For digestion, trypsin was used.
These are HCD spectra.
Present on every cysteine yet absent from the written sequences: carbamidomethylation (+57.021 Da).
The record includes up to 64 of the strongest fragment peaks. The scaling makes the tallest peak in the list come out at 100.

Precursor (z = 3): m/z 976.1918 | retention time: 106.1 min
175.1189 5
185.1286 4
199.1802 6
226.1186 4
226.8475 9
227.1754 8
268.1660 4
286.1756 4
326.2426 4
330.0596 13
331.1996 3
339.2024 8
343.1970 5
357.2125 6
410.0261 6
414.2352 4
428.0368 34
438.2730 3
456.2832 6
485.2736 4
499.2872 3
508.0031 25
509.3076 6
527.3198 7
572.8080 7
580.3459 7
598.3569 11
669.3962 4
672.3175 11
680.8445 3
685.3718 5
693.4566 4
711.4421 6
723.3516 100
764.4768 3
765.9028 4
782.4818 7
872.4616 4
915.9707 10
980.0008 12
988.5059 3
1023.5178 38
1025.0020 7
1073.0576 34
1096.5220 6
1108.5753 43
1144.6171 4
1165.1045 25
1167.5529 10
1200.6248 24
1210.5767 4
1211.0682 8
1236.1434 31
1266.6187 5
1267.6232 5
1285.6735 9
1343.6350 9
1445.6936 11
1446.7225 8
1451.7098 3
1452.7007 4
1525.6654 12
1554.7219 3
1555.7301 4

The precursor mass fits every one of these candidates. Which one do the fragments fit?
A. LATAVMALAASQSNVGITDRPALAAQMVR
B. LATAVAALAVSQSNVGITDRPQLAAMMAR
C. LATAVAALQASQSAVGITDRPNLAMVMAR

(B)
Compare the matched b and y ions: 7 for A, 24 for B and 13 for C.

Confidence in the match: 0.99
What each peak is: 175.12 y1 | 185.13 b2 | 226.12 internal-PQ | 268.17 b3-H2O | 286.18 b3 | 339.20 b4-H2O | 343.20 internal-ATAV | 357.21 b4 | 438.27 b5-H2O | 456.28 b5 | 509.31 b6-H2O | 527.32 b6 | 572.81 y10^2 | 580.35 b7-H2O | 598.36 b7 | 680.84 y12^2 | 711.44 b8 | 764.48 b9-H2O | 765.90 y14^2 | 782.48 b9 | 872.46 y16^2 | 915.97 y17^2 | 980.00 y18^2 | 988.51 y9 | 1023.52 y19^2 | 1073.06 y20^2 | 1108.58 y21^2 | 1144.62 y10 | 1165.10 y22^2 | 1200.62 y23^2 | 1236.14 y24^2 | 1285.67 y25^2 | 1343.64 y12-NH3